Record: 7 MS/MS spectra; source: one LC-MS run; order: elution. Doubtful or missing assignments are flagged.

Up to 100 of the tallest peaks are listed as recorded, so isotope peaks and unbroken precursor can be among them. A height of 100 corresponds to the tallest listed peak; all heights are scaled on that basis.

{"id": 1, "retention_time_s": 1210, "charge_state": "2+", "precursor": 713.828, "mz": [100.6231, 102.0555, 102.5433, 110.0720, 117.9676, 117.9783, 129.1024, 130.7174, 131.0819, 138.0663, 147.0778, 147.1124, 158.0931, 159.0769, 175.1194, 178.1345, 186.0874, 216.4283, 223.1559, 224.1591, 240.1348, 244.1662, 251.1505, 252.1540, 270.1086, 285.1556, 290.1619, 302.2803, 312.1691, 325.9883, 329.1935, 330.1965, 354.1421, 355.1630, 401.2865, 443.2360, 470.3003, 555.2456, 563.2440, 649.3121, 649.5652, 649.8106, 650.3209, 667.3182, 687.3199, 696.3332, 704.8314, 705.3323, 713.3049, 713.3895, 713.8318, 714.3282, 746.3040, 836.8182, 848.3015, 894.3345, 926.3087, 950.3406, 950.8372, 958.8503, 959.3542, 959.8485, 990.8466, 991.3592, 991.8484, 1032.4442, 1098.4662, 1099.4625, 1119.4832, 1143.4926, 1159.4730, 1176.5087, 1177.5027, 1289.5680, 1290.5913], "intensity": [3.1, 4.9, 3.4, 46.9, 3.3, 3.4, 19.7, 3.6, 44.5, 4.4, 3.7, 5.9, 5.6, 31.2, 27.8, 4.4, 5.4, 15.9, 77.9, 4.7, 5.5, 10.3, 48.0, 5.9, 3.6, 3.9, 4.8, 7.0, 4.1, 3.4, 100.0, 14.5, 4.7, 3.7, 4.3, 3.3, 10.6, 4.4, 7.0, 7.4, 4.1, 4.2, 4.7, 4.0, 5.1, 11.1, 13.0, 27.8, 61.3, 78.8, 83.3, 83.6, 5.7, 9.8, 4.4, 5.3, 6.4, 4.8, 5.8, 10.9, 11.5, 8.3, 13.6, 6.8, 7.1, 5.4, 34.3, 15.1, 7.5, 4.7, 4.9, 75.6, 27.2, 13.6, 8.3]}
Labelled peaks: none made
Sequences that fit: unassigned

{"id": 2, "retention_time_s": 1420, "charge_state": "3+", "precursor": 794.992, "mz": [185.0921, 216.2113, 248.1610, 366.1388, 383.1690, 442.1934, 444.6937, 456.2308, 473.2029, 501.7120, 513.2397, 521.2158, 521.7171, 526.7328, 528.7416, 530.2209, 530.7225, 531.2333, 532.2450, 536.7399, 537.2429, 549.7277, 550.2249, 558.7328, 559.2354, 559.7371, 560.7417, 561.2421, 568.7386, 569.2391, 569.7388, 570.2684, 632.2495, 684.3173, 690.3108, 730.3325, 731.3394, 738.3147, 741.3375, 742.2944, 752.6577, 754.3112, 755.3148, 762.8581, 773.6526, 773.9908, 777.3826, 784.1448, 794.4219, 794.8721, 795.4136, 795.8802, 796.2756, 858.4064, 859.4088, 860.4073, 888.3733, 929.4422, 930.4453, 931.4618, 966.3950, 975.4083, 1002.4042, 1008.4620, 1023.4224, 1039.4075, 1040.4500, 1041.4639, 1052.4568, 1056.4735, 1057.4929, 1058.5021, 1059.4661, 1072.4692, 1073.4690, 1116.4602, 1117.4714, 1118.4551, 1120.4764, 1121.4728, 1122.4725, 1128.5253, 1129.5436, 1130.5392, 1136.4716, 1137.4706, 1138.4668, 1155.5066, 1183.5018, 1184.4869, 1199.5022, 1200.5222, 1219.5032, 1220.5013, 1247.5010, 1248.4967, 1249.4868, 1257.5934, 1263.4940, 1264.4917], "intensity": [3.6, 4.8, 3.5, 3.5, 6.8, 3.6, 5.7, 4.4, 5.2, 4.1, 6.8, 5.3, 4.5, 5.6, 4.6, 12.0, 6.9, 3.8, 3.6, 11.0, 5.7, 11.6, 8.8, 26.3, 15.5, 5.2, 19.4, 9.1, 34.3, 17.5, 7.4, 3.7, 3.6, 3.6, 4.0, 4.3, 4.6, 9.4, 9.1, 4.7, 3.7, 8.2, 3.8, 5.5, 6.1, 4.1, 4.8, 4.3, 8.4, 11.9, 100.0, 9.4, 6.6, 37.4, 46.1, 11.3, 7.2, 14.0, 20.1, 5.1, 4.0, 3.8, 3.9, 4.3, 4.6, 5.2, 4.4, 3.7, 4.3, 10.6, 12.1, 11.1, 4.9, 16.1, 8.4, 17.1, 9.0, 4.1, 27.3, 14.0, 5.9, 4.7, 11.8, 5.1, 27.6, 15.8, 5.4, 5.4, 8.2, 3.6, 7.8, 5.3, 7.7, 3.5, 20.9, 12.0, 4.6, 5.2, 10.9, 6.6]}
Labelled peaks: 248.1610 [y2], 754.3112 [y6], 1136.4716 [y11], 568.7386 [y11++], 456.2308 [b5], 570.2684 [b7], 684.3173 [b9], 741.3375 [b10], 888.3733 [b11], 444.6937 [b11++], 473.2029 [b12++], 501.7120 [b13++], 530.2209 [b14++], 1116.4602 [b15], 558.7328 [b15++], 1247.5010 [b16], 1118.4551 [y11-H2O], 521.2158 [b14-H2O++], 1052.4568 [b15-CH4SO], 549.7277 [b15-H2O++], 1183.5018 [b16-CH4SO], 1219.5032 [a16], 383.1690 [internal PGGGN], 521.7171 [b14-H2O++ iso1], 530.7225 [b14++ iso1], 550.2249 [b15-H2O++ iso1], 559.2354 [b15++ iso1], 559.7371 [b15++ iso2], 569.2391 [y11++ iso1], 569.7388 [y11++ iso2], 755.3148 [y6 iso1], 1117.4714 [b15 iso1], 1137.4706 [y11 iso1], 1138.4668 [y11 iso2], 1220.5013 [a16 iso1], 1248.4967 [b16 iso1]
Sequences that fit:
- RGGGQGGGGGM[+15.9949]GGGGMPGGGNPM[+31.9898]DMTK (80%)
- RGGGQGGGGGM[+15.9949]GGGGMPGGGNPMDM[+31.9898]TK (5%)

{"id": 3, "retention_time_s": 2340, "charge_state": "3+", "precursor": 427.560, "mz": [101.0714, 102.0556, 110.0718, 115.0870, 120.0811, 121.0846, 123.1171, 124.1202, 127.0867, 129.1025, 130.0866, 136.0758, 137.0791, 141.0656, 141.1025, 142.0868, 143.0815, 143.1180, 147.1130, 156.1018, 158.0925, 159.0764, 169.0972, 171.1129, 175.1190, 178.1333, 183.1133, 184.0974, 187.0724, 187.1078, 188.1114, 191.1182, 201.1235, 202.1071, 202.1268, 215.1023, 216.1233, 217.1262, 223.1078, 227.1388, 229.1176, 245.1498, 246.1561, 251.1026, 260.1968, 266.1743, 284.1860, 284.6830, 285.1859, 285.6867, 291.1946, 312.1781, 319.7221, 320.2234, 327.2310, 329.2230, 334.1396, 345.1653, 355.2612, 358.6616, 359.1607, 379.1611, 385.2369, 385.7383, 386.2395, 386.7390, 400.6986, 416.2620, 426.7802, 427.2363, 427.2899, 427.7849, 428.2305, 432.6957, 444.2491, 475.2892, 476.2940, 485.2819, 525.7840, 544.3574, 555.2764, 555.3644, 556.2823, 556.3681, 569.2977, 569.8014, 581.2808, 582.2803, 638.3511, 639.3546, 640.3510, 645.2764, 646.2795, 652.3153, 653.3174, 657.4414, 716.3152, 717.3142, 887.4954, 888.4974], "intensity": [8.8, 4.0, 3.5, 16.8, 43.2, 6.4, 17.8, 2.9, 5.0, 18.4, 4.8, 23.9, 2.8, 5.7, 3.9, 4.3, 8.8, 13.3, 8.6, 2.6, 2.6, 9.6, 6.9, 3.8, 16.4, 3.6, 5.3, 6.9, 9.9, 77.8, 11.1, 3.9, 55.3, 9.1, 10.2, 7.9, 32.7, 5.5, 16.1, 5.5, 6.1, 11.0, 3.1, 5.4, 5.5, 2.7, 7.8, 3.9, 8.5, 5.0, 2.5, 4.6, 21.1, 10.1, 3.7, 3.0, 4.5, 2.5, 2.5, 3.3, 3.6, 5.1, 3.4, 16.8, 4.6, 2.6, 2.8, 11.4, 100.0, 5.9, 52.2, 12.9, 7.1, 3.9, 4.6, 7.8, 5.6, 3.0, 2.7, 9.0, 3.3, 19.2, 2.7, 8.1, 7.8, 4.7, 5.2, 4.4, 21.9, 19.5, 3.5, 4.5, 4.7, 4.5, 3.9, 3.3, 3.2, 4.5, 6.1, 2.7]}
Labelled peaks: 175.1190 [y1], 416.2620 [y4], 544.3574 [y5], 657.4414 [y6], 329.2230 [y6++], 887.4954 [y8], 444.2491 [y8++], 525.7840 [y9++], 569.2977 [y10++], 143.0815 [b2], 158.0925 [y1-NH3], 115.0870 [a2], 136.0758 [immonium Y], 137.0791 [immonium Y iso1], 569.8014 [y10++ iso1], 888.4974 [y8 iso1]
Sequences that fit:
- AASYDDIKGAIR with an M+1 precursor (95%)

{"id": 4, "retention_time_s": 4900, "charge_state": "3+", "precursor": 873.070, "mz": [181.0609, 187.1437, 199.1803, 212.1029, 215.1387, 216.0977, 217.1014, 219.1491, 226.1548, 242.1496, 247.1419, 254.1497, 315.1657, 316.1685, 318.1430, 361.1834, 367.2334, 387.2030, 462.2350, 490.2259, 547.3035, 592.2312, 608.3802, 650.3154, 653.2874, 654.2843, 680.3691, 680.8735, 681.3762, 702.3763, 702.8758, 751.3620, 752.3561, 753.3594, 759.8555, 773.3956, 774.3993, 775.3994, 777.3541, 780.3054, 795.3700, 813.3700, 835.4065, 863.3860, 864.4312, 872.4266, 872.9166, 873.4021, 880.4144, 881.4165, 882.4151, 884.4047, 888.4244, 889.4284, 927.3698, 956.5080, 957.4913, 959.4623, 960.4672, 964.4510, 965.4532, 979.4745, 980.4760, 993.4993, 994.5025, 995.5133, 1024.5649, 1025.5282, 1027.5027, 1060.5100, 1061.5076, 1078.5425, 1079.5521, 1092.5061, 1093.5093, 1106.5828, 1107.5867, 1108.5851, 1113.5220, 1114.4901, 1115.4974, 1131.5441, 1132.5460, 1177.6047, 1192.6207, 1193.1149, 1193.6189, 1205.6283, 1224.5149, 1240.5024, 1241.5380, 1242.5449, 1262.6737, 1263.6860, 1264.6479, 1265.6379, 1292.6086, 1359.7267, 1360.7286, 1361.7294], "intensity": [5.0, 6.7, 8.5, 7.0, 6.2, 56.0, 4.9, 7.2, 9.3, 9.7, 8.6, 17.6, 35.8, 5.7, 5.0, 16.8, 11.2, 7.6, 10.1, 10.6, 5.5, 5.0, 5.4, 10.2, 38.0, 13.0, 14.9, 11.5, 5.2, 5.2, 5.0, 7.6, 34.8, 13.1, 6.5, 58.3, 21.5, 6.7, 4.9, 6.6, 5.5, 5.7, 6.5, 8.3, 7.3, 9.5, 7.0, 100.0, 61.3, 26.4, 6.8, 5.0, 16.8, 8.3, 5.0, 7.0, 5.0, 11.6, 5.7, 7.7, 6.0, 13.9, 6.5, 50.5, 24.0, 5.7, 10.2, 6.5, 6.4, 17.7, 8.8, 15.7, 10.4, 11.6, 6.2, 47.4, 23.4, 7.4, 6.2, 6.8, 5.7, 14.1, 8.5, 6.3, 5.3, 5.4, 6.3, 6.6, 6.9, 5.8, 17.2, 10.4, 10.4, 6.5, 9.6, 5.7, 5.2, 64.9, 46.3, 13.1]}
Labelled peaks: 547.3035 [y4], 773.3956 [y6], 387.2030 [y6++], 888.4244 [y7], 959.4623 [y8], 1060.5100 [y9], 1131.5441 [y10], 752.3561 [y13++], 1114.4901 [b8], 1113.5220 [y10-H2O], 650.3154 [y12-H2O++], 774.3993 [y6 iso1], 775.3994 [y6 iso2], 889.4284 [y7 iso1], 960.4672 [y8 iso1], 1061.5076 [y9 iso1], 1115.4974 [b8 iso1], 1132.5460 [y10 iso1]
Sequences that fit:
- YPHNWWETWSVATADPEVC[+57.0215]VR[+14.0157] (35%)

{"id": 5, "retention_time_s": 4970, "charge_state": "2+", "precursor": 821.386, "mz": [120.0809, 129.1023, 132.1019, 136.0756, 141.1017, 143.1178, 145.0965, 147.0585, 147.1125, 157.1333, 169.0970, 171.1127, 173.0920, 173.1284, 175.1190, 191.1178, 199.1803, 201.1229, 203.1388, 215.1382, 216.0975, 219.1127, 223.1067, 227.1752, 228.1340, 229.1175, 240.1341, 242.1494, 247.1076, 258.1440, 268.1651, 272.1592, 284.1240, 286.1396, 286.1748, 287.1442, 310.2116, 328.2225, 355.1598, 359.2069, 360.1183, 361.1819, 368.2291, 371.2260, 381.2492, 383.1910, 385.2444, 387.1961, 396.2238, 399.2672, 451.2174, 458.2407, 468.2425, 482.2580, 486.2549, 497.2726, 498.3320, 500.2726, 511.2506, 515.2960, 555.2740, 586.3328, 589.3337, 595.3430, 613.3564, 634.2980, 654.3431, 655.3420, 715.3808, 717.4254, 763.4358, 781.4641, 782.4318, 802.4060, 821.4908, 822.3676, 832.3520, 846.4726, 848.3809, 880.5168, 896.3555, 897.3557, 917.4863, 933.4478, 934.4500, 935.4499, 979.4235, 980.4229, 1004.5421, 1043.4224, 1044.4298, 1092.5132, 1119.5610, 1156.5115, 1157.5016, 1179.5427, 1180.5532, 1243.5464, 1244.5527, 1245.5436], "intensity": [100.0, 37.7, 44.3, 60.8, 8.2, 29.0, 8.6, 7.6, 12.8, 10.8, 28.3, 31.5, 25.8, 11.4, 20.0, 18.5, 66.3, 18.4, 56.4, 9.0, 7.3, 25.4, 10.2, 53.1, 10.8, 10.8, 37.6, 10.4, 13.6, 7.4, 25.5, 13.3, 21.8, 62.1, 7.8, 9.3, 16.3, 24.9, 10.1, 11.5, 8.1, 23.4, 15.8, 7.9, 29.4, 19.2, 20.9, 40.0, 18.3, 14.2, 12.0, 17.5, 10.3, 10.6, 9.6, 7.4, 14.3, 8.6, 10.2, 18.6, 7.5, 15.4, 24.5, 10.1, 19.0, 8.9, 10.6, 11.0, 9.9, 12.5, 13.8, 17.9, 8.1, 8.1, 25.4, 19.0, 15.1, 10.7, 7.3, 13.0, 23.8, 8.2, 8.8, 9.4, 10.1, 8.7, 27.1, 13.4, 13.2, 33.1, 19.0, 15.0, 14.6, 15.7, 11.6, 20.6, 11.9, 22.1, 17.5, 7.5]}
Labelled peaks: 175.1190 [y1], 361.1819 [y3], 634.2980 [y5], 896.3555 [y7], 1043.4224 [y8], 1156.5115 [y9], 1243.5464 [y10], 171.1127 [b2], 286.1396 [b3], 486.2549 [b5], 979.4235 [y8-CH4SO], 1092.5132 [y9-CH4SO], 1179.5427 [y10-CH4SO], 468.2425 [b5-H2O], 143.1178 [a2], 258.1440 [a3], 120.0809 [immonium F], 287.1442 [b3 iso1], 897.3557 [y7 iso1], 980.4229 [y8-CH4SO iso1], 1044.4298 [y8 iso1], 1180.5532 [y10-CH4SO iso1], 1244.5527 [y10 iso1]
Sequences that fit:
- GLDLSLFDM[+15.9949]C[+71.0371]VGER (90%)

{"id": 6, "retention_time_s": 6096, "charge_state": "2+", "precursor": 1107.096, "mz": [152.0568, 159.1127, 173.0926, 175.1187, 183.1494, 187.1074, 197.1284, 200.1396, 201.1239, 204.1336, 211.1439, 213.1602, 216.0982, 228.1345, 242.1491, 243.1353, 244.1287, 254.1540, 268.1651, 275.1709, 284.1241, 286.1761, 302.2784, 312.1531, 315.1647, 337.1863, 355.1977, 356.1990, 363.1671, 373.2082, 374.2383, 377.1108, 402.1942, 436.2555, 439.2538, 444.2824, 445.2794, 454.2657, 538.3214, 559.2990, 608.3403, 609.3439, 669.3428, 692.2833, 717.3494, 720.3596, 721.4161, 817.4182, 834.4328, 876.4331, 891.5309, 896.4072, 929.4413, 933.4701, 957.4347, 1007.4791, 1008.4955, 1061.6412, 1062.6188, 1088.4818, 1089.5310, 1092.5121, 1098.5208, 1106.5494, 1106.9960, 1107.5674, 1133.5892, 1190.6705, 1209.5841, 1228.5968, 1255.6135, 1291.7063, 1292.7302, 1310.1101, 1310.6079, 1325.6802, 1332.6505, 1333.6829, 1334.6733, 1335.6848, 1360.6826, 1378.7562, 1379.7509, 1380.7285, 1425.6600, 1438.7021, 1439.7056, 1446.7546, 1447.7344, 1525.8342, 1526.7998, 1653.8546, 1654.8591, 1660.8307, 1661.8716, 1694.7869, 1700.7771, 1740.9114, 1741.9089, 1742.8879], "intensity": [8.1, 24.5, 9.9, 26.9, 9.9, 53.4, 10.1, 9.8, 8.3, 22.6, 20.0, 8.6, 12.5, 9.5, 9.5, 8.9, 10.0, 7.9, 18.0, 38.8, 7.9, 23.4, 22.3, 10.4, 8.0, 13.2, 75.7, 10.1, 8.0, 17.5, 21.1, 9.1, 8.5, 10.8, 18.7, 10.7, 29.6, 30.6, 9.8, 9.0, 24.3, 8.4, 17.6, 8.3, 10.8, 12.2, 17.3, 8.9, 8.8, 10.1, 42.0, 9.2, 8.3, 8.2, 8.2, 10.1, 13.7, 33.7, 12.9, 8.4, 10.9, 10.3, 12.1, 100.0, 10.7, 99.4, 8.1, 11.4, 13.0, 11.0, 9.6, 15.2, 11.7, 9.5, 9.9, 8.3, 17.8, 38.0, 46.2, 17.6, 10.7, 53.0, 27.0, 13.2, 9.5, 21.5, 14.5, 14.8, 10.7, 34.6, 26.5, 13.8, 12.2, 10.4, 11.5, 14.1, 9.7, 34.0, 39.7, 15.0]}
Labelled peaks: 204.1336 [y2], 275.1709 [y3], 374.2383 [y4], 445.2794 [y5], 608.3403 [y6], 721.4161 [y7], 891.5309 [y9], 1061.6412 [y11], 1190.6705 [y12], 1291.7063 [y13], 1378.7562 [y14], 1525.8342 [y15], 1740.9114 [y17], 187.1074 [b2], 286.1761 [b3], 373.2082 [b4], 834.4328 [b8], 268.1651 [b3-H2O], 355.1977 [b4-H2O], 454.2657 [b5-H2O], 817.4182 [b8-NH3], 1360.6826 [b14-H2O], 159.1127 [a2], 216.0982 [internal SQ], 228.1345 [internal GLG], 242.1491 [internal AVA], 315.1647 [internal VSQ], 363.1671 [internal SQF], 402.1942 [internal SVSQ], 356.1990 [b4-H2O iso1], 609.3439 [y6 iso1], 1379.7509 [y14 iso1], 1741.9089 [y17 iso1]
Sequences that fit:
- SVVSVSQFSTEGLGLLYAVAGK with an M+1 precursor (99%)

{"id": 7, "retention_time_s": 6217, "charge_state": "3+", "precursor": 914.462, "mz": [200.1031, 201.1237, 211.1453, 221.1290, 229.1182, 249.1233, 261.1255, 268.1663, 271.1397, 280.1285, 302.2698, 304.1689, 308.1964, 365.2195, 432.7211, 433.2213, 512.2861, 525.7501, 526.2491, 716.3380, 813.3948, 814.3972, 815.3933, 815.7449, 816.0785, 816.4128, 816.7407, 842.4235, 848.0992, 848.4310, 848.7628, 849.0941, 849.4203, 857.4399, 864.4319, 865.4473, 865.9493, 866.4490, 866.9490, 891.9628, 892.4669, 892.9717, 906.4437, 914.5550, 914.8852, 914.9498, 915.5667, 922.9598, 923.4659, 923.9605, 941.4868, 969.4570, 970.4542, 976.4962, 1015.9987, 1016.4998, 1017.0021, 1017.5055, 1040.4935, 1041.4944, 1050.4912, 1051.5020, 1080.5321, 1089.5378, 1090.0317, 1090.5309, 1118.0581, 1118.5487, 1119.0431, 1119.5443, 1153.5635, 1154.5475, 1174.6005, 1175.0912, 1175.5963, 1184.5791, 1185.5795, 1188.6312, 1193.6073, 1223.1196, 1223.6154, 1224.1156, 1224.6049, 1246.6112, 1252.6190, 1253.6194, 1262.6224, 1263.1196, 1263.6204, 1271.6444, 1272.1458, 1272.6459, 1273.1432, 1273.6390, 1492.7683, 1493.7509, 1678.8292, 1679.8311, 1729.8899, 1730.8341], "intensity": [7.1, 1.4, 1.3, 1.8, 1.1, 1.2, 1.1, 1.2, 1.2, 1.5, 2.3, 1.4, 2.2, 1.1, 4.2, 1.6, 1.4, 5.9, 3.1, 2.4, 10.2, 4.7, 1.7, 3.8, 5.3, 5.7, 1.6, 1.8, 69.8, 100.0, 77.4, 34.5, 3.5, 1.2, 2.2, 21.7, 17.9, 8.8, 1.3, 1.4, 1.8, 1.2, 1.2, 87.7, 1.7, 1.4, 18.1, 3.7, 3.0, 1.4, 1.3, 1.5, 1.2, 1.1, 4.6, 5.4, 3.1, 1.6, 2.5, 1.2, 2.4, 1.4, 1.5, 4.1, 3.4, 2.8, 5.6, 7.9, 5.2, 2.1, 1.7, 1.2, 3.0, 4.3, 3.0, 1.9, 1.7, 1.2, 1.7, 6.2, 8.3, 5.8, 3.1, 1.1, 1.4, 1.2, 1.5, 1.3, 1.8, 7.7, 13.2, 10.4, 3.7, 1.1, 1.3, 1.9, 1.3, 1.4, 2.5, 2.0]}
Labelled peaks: 304.1689 [y4++], 864.4319 [y6], 432.7211 [y6++], 1050.4912 [y8], 525.7501 [y8++], 1729.8899 [y15], 865.4473 [y15++], 922.9598 [y16++], 1015.9987 [y17++], 1089.5378 [y18++], 1118.0581 [y19++], 1174.6005 [y20++], 1223.1196 [y21++], 815.7449 [y21+++], 1271.6444 [y22++], 848.0992 [y22+++], 200.1031 [b2], 433.2213 [y3-H2O], 1080.5321 [y18-H2O++], 280.1285 [b3-NH3], 1262.6224 [b12-NH3], 268.1663 [internal PLG], 308.1964 [internal PPL], 365.2195 [internal PPLG], 512.2861 [internal PPLGF], 716.3380 [internal PLGFWD], 526.2491 [y8++ iso1], 816.0785 [y21+++ iso1], 816.4128 [y21+++ iso2], 816.7407 [y21+++ iso3], 848.4310 [y22+++ iso1], 848.7628 [y22+++ iso2], 849.0941 [y22+++ iso3], 865.9493 [y15++ iso1], 866.4490 [y15++ iso2], 866.9490 [y15++ iso3], 923.4659 [y16++ iso1], 923.9605 [y16++ iso2], 1016.4998 [y17++ iso1], 1017.0021 [y17++ iso2], 1017.5055 [y17++ iso3], 1051.5020 [y8 iso1], 1090.0317 [y18++ iso1], 1090.5309 [y18++ iso2], 1223.6154 [y21++ iso1], 1224.1156 [y21++ iso2], 1263.6204 [b12-NH3 iso1], 1272.1458 [y22++ iso1], 1272.6459 [y22++ iso2], 1273.1432 [y22++ iso3]
Sequences that fit:
- AQPPLGFWDPLGLLADADQERFER (99%)

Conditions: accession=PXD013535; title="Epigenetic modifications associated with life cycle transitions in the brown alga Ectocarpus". Taxon: Ectocarpus siliculosus. Digestion of the proteins employed trypsin. The spectra come from Q Exactive HF-X, and fragmentation was by HCD.